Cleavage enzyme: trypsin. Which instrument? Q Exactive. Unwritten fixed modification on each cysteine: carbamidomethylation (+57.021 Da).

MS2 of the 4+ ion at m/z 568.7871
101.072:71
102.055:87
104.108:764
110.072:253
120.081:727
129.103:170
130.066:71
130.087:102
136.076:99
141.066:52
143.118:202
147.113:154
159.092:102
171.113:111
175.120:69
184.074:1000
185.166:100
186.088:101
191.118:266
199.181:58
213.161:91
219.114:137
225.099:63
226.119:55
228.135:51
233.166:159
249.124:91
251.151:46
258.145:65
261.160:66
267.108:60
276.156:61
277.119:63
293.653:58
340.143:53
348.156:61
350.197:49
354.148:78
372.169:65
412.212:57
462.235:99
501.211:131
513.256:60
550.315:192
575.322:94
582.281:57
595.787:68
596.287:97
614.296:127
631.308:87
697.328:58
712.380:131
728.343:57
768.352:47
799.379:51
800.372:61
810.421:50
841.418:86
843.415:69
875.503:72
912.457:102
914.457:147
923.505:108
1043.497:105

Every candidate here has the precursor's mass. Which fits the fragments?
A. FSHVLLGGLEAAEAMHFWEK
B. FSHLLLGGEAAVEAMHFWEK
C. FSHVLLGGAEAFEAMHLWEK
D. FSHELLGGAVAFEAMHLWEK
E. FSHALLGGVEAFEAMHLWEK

FSHELLGGAVAFEAMHLWEK, candidate D.

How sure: 99%
Assigned peaks: y1 = 147.113, y2 = 276.156, y3 = 462.235, y4 = 575.322, y5 = 712.380, y6 = 843.415, y7 = 914.457, y8 = 1043.497, y9^2 = 595.787, y10^2 = 631.308, b3 = 372.169, b4 = 501.211, b5 = 614.296, b8 = 841.418, b9 = 912.457, y1-H2O = 129.103, y1-NH3 = 130.087, y2-H2O = 258.145, y2-NH3^2 = 130.066, y8-H2O^2 = 513.256, b5-H2O = 596.287, b8-H2O^2 = 412.212, int(GGA) = 186.088, int(LGG) = 228.135, int(AMH) = 340.143, int(AFE) = 348.156, immonium E = 102.055, immonium H = 110.072, immonium F = 120.081, immonium W = 159.092